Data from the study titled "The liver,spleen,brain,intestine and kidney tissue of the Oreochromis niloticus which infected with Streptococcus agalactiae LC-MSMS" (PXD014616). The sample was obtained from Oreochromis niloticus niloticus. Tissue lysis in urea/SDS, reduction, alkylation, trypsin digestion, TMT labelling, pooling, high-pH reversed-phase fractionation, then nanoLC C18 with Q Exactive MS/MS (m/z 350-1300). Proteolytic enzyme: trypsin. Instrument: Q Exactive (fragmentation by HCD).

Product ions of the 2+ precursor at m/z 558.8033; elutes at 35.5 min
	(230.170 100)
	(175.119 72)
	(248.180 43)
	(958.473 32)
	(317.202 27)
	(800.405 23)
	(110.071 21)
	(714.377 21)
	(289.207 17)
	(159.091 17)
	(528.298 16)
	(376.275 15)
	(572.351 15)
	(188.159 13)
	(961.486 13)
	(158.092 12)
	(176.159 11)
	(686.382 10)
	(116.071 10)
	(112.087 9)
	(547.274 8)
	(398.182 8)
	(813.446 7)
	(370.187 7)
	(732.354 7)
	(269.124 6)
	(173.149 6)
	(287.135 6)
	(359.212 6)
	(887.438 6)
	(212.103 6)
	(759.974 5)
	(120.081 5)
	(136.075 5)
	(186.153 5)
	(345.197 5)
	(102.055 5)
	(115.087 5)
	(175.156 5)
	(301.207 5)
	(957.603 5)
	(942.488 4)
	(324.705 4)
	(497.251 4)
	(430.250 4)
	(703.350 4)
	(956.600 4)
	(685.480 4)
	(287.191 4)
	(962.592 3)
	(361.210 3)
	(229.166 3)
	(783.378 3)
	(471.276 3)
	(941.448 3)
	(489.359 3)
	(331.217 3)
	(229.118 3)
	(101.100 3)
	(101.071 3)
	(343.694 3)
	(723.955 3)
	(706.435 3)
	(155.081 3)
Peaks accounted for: 175.12 is y1 +R | 703.35 is y6 | 800.41 is y7 +P | 317.20 is b1 +[+229.1629]-S | 471.28 is b3 +PG | 528.30 is b4 +G | 714.38 is b5 +W | 813.45 is b6 +V | 942.49 is b7 +E | 158.09 is y1-NH3 | 287.14 is y2-NH3 | 783.38 is y7-NH3 | 289.21 is a1 | 686.38 is a5 | 212.10 is internal PGG | 398.18 is internal PGGW | 497.25 is internal PGGWV | 102.06 is E immonium | 112.09 is R-NH3 immonium | 159.09 is W immonium | 230.17 is tag ion
Ranking:
  [+229.1629]-SPGGWVER (99%)
Elemental formula: C47[13C]4H78N13[15N]O14
Mass error: -0.5 ppm
Explained intensity: 53%
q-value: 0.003
Protein match: Sodium/potassium-transporting ATPase subunit alpha (ATP1A1, A0A669EKZ3)
Position in protein: 1028-1035
Protein's organism: Oreochromis niloticus
Measured neutral mass: 1115.592 Da